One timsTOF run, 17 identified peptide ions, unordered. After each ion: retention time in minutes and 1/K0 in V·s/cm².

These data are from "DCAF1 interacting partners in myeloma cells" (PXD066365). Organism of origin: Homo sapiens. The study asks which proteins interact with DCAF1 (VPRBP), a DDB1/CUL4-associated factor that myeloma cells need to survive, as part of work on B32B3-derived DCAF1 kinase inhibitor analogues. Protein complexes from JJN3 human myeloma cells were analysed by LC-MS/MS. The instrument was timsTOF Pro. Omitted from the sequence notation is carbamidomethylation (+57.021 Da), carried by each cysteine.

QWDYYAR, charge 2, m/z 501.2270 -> 1/K0 0.865, RT 52.3 min
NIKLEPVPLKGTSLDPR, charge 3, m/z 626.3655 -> 1/K0 0.950, RT 70.2 min
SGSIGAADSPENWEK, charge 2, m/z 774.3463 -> 1/K0 0.978, RT 57.6 min
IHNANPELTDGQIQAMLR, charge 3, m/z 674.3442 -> 1/K0 0.863, RT 77.8 min
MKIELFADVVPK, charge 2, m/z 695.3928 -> 1/K0 1.004, RT 89.8 min
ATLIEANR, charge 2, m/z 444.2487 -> 1/K0 0.789, RT 37.4 min
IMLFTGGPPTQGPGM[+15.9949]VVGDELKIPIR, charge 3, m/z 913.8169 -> 1/K0 1.001, RT 101.3 min
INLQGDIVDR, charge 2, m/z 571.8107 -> 1/K0 0.878, RT 62.2 min
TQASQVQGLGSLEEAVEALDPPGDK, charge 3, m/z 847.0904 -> 1/K0 1.059, RT 106.8 min
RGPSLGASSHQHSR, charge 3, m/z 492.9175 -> 1/K0 0.768, RT 13.2 min
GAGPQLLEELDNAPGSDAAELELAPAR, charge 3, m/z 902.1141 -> 1/K0 1.091, RT 103.0 min
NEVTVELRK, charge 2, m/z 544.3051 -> 1/K0 0.859, RT 37.8 min
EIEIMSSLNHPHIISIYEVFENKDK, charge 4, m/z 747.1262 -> 1/K0 0.992, RT 99.5 min
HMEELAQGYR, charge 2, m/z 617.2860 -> 1/K0 0.892, RT 40.2 min
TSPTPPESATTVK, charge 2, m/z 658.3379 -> 1/K0 0.911, RT 39.1 min
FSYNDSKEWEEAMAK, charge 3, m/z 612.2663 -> 1/K0 0.843, RT 73.4 min
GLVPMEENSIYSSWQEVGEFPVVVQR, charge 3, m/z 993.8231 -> 1/K0 1.022, RT 109.7 min